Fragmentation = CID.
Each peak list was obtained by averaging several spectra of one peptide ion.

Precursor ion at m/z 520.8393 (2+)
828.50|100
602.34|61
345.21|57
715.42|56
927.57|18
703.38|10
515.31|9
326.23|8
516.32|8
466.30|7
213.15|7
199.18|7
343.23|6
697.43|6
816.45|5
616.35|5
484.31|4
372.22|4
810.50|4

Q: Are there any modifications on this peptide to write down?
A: No, none to report.

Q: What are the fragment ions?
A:
345.21  y(3)
515.31  y(5)
602.34  y(6)
715.42  y(7)
828.50  y(8)
927.57  y(9)
213.15  b(2)
326.23  b(3)
697.43  y(7)-H2O
810.50  y(8)-H2O

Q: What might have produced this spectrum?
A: LVLLSGIPTK, probability 99%

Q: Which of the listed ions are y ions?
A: y3, y5, y6, y7, y8 and y9.

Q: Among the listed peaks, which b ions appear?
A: b2 and b3.

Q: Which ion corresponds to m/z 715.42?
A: The peak at m/z 715.42 is assigned to y(7), which represents the last 7 residues (LSGIPTK), charge 1+.

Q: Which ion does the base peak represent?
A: It is y(8) at m/z 828.50: the last 8 residues (LLSGIPTK), charge 1+.